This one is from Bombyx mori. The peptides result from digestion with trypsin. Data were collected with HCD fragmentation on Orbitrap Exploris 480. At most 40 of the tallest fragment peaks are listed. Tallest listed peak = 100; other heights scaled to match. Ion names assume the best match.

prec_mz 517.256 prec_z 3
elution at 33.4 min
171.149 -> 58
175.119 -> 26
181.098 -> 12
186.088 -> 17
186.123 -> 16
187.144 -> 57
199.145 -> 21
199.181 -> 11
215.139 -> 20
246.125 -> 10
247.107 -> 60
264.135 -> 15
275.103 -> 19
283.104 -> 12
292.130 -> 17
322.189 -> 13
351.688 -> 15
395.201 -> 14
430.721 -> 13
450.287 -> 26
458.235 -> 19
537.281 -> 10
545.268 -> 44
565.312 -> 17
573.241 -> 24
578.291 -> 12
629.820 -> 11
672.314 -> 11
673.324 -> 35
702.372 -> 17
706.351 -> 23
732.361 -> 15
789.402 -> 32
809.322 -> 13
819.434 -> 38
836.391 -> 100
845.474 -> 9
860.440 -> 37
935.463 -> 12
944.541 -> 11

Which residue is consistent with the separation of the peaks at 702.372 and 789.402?
Measured gap 87.030 versus residue mass 87.032: a match to serine (S).

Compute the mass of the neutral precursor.
1548.746 Da; that is (m/z − 1.00728) times 3.

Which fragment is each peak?
450.287 y(3) +FRK; 565.312 y(4) +D; 702.372 y(5) +H; 351.688 y(5)++; 789.402 y(6) +S; 395.201 y(6)++; 860.440 y(7) +A; 430.721 y(7)++; 537.281 y(9)++ +NV; 629.820 y(11)++ +GQ; 292.130 b(2) +QY; 275.103 b(2)-NH3; 573.241 b(5)-H2O; 672.314 b(6)-H2O; 264.135 a(2)

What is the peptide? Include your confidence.
QYGQNVASHDFRK
Confidence in the match: confident

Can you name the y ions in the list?
y3, y4, y5, y6, y7, y9 and y11.

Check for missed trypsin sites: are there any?
Cleavage was missed after R12, for a total of 1.

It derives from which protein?
Egg-specific protein (693022, Q17219), residues 453 to 465.